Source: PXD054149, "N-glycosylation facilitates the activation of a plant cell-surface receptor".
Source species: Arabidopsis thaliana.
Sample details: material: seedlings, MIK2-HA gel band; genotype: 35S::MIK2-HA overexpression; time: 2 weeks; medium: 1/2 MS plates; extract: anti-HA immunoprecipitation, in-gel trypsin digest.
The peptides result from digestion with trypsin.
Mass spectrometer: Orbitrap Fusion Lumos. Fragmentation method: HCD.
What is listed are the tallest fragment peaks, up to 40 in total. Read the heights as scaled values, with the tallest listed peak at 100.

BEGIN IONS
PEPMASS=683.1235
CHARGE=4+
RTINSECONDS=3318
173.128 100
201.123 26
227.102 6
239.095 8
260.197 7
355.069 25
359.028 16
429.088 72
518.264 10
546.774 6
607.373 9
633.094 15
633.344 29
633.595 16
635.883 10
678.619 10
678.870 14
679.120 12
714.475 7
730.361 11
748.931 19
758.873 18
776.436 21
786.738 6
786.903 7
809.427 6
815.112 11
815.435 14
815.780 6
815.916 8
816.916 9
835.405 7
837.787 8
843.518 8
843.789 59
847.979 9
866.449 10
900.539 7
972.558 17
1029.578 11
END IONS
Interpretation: SISDHRLPEPTPEIK[+57.0215]EEVLEILK (prob. 0.35) / SISDHRLPEPTPEIKEE[+57.0215]VLEILK (prob. 0.15) / SISDHRLPEPTPEIKE[+57.0215]EVLEILK (prob. 0.15) / SISDHRLPEPTPE[+57.0215]IKEEVLEILK (prob. 0.05)
Neutral mass: 2728.465 Da
Fragment matches for the first candidate: 260.197 (y2), 714.475 (y6), 843.518 (y7), 972.558 (y8), 635.883 (y10^2), 748.931 (y12^2), 847.979 (y14^2), 776.436 (y19^3), 843.789 (y21^3), 633.094 (y21^4), 201.123 (b2), 809.427 (b7), 518.264 (b9^2), 730.361 (b13^2), 786.903 (b14^2), 173.128 (a2), 678.619 (prec-H2O^4), 678.870 (prec-NH3^4), 227.102 (internal-PE), 633.344 (y21^4 M+1), 633.595 (y21^4 M+2), 679.120 (prec-NH3^4 M+1)